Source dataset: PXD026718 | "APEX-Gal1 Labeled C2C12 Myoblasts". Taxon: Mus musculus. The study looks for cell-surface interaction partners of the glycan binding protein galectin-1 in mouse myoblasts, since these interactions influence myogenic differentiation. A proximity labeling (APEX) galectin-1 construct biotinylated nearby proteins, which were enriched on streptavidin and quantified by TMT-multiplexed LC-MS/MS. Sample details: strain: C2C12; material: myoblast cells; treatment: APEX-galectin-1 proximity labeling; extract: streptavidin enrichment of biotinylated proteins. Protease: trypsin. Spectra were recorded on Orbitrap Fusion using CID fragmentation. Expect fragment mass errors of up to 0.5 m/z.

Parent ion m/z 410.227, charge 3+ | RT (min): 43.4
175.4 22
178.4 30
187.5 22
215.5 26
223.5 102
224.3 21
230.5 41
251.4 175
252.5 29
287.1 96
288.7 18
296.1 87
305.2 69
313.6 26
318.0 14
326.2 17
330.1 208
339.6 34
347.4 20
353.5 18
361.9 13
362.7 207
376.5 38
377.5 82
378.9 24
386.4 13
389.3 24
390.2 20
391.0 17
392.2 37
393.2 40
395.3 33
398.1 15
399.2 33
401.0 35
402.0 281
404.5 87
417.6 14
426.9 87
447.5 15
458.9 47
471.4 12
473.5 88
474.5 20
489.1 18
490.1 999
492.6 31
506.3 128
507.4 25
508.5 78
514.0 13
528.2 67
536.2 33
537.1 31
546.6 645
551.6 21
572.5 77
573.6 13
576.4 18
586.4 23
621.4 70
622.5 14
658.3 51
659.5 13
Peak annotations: 377.5 y3; 506.3 y4; 621.4 y5; 490.1 y6^2; 546.6 y7^2; 251.4 b2; 362.7 b4^2; 426.9 b5^2; 223.5 a2; 404.5 parent-H2O^3; 507.4 y4 iso1; 622.5 y5 iso1
Peptide call: HLK[+229.1629]DEMAR
Match confidence: confident
Calculated mass: 1227.6597 Da
Intensity explained: 55%
Cleavages seen: 5 of 7
Organism: Mus musculus
Precursor neutral mass: 1227.659 Da
Order not fixed by the main ion series: M6-R8